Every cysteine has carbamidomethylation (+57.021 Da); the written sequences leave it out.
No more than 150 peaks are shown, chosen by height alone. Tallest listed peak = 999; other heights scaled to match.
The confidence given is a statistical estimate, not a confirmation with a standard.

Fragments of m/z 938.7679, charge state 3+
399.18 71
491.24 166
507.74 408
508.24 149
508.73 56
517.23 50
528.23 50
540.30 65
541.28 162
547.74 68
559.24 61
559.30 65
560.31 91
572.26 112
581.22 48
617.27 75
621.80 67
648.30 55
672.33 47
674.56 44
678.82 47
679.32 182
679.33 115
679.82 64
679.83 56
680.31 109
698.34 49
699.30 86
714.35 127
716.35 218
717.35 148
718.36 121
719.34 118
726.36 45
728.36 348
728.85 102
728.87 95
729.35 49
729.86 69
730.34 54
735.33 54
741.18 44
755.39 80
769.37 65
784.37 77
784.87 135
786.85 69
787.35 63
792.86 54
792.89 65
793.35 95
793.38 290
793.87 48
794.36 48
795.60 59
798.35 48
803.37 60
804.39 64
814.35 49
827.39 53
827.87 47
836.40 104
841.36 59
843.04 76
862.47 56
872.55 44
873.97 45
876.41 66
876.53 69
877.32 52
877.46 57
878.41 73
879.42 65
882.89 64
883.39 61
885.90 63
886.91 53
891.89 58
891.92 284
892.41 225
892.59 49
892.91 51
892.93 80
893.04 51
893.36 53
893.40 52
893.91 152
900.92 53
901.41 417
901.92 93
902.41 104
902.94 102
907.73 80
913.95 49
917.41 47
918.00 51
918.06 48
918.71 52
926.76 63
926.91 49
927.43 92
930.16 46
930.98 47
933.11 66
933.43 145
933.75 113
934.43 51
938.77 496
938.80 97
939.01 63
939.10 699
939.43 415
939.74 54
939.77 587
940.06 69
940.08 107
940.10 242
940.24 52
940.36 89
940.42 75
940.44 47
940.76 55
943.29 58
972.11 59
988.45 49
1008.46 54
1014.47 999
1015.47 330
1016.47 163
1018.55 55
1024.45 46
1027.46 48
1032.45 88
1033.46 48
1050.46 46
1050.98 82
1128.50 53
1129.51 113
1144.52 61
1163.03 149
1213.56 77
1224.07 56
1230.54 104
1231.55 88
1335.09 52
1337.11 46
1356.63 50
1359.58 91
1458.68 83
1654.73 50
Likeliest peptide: SLETKPECSPLNVESEPNSPQTQDK
Estimated confidence: high, 90%
PTMs: only the fixed ones | Elemental formula: C116H188N32O47S | Error: -7.3 ppm
Assigned peaks: 491.24 is y4, 507.74 is y9 2+, 508.24 is y9 2+ 13C, 541.28 is b5-H2O, 559.30 is b5, 572.26 is y10 2+, 621.80 is b11 2+, 678.82 is b12 2+, 698.34 is y6-H2O, 716.35 is y6, 717.35 is y6 13C, 718.36 is y6 13C2, 719.34 is b13-H2O 2+, 728.36 is b13 2+, 784.37 is b14-NH3 2+, 784.87 is b14-NH3 2+ 13C, 786.85 is y14 2+, 787.35 is y14 2+ 13C, 792.89 is b14 2+, 803.37 is y7, 827.39 is b15-H2O 2+, 827.87 is b15-NH3 2+, 836.40 is b15 2+, 891.92 is y16 2+, 900.92 is b16 2+, 917.41 is y8, 926.91 is y17-NH3 2+, 927.43 is b8-H2O, 933.11 is p-NH3 3+, 938.77 is p 3+, 939.10 is p 3+ 13C, 939.43 is p 3+ 13C2, 939.77 is p 3+ 13C3, 940.42 is b17-H2O 2+, 1014.47 is y9, 1032.45 is b9, 1128.50 is y20 2+, 1129.51 is b10, 1230.54 is y11, 1231.55 is y11 13C, 1356.63 is b12, 1359.58 is y12, 1458.68 is y13, 1654.73 is b15-NH3

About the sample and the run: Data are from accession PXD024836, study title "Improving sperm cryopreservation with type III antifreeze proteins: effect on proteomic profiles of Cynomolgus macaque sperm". Sample details: organism: Macaca fascicularis; material: sperm. Protease: trypsin. The experiment used timsTOF Pro as its mass spectrometer.